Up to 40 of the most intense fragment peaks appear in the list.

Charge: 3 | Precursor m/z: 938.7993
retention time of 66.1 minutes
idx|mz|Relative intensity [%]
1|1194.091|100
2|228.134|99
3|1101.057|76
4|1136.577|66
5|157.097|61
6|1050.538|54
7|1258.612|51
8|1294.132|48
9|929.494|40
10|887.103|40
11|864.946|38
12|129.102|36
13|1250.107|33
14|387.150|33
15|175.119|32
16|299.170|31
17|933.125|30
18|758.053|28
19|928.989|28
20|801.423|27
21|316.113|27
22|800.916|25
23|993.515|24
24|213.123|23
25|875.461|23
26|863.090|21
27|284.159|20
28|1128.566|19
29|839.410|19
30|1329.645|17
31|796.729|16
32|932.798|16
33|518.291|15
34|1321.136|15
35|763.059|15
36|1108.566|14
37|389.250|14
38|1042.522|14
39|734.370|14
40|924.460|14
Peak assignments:
| m/z | ion |
|---|---|
| 1194.091 | y_21^2+ |
| 228.134 | b_2 |
| 1101.057 | y_19^2+ |
| 1136.577 | y_20^2+ |
| 157.097 | b_1 |
| 1050.538 | y_18^2+ |
| 1258.612 | y_22^2+ |
| 1294.132 | y_23^2+ |
| 929.494 | y_16^2+ iso1 |
| 864.946 | y_15^2+ |
| 129.102 | a_1 |
| 1250.107 | y_22-17^2+ |
| 387.150 | AAED internal |
| 175.119 | y_1 |
| 299.170 | b_3 |
| 933.125 | parent-17^3+ |
| 928.989 | y_16^2+ |
| 801.423 | y_14^2+ iso1 |
| 316.113 | AED internal |
| 800.916 | y_14^2+ |
| 993.515 | y_17^2+ |
| 863.090 | y_23^3+ |
| 839.410 | y_22^3+ |
| 1329.645 | y_24^2+ |
| 932.798 | parent-18^3+ |
| 518.291 | y_4 |
| 1321.136 | y_24-17^2+ |
| 389.250 | y_3 |
ID: (carb)-LAAEDATNEKQALQGEREGLEETLR (prob. 0.99)
Mods: carbamylation on the N-terminus; Chemical formula: C115H192N36O46; Monoisotopic mass: 2813.3791 Da; Error: -1.1 ppm; Intensity explained: 82%; Bond coverage: 14 of 24; Protein match: Neurofilament light polypeptide (NEFL, P07196); Taxon: Homo sapiens; Neutral mass: 2813.376 Da

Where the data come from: Species sampled: Homo sapiens. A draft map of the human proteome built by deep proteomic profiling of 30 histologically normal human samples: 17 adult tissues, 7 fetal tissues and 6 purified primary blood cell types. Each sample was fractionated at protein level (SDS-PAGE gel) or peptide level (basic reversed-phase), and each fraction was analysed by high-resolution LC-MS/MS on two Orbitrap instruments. Recorded for this sample: clinical group: histologically normal; time: adult; material: frontal cortex; extract: basic reversed-phase peptide fractionation; method: basic reversed-phase fractionation, LTQ Orbitrap Elite; fraction: 09. The protease here was trypsin. Frag. method: HCD.